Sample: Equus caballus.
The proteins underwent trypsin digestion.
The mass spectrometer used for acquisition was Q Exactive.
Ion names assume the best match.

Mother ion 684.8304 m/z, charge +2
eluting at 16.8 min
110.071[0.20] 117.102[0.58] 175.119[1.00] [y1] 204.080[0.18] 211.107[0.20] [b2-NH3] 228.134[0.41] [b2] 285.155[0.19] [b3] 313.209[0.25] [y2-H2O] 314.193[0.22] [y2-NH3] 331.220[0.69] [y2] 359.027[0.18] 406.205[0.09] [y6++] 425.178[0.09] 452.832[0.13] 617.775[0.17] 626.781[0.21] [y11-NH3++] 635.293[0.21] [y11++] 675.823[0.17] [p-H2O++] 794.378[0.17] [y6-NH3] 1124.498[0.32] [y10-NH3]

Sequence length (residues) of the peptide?
It contains 12 residues.

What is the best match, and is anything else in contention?
VQGSGETTYDRR
Estimated confidence: almost certain

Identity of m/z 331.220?
m/z 331.220: y2, the last 2 residues (RR), charge 1+.